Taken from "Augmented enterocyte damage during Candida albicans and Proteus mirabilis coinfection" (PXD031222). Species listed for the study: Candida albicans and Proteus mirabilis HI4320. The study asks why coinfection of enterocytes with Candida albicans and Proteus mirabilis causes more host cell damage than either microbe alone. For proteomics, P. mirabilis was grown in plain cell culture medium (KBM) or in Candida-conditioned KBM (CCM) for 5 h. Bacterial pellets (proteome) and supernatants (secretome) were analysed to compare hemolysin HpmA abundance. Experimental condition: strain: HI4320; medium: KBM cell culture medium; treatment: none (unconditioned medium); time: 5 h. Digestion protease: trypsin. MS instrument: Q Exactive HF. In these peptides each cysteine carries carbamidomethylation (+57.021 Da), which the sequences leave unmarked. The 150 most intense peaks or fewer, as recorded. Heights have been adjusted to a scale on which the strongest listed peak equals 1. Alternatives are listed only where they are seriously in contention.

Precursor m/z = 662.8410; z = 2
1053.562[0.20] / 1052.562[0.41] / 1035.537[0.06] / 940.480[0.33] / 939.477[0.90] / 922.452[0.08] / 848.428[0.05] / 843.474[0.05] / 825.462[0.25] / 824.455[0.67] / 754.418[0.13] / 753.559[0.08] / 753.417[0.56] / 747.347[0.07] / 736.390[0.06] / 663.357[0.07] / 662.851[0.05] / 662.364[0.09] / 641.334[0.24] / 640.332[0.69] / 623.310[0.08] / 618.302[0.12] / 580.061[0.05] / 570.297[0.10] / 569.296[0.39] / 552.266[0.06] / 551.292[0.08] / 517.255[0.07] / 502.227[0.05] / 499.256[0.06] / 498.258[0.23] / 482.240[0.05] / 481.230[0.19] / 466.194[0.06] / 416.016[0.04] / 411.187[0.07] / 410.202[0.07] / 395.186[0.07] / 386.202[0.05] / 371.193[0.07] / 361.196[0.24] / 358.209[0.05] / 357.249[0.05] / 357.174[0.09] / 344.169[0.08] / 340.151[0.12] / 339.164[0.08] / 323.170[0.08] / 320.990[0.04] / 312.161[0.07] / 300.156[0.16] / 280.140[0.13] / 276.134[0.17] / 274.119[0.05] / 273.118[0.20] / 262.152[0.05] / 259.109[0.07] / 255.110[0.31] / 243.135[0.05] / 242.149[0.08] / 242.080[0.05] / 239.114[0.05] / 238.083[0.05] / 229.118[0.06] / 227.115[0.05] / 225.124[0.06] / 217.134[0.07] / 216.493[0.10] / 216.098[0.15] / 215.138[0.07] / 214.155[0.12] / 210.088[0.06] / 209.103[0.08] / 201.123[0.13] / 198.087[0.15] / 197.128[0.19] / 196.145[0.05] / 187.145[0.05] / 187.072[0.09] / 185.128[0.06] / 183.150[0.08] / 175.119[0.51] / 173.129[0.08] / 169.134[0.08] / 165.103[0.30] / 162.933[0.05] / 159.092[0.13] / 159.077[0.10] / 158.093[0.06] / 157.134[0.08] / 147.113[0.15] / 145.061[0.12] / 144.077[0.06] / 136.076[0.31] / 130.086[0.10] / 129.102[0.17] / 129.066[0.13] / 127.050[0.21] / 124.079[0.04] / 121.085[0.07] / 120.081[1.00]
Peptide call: GSQLDALAAHWR (firm)
Molecular formula: C58H89N19O17
Calculated mass: 1323.6684 Da
Explained intensity: 63%
Cleavages seen: 10 of 11
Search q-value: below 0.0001
Source protein: L-seryl-tRNA(Sec) selenium transferase (selA, B4F0S0)
Location: 418-429
Taxon: Proteus mirabilis
Neutral mass: 1323.667 Da
Ions assigned:
| m/z | ion |
|---|---|
| 127.05 | b2-18 |
| 145.06 | b2 |
| 157.13 | int(AL-28) |
| 158.09 | y1-17 |
| 159.08 | int(DA-28) |
| 159.09 | imm(W) |
| 175.12 | y1 |
| 185.13 | int(AL) |
| 187.07 | int(DA) |
| 198.09 | int(SQ-18) |
| 201.12 | int(LD-28) |
| 209.10 | int(AH) |
| 214.16 | int(QL-28) |
| 216.10 | int(SQ) |
| 229.12 | int(LD) |
| 242.15 | int(QL) |
| 255.11 | b3-18 |
| 273.12 | b3 |
| 274.12 | b3 iso1 |
| 280.14 | int(AAH) |
| 300.16 | int(LDA) |
| 344.17 | y2-17 |
| 357.17 | int(QLD) |
| 358.21 | a4 |
| 361.20 | y2 |
| 371.19 | int(DALA) |
| 386.20 | b4 |
| 395.19 | int(AHW) |
| 481.23 | y3-17 |
| 498.26 | y3 |
| 552.27 | y4-17 |
| 569.30 | y4 |
| 570.30 | y4 iso1 |
| 623.31 | y5-17 |
| 640.33 | y5 |
| 641.33 | y5 iso1 |
| 736.39 | y6-17 |
| 753.42 | y6 |
| 754.42 | y6 iso1 |
| 824.46 | y7 |
| 825.46 | y7 iso1 |
| 922.45 | y8-17 |
| 939.48 | y8 |
| 940.48 | y8 iso1 |
| 1035.54 | y9-17 |
| 1052.56 | y9 |
| 1053.56 | y9 iso1 |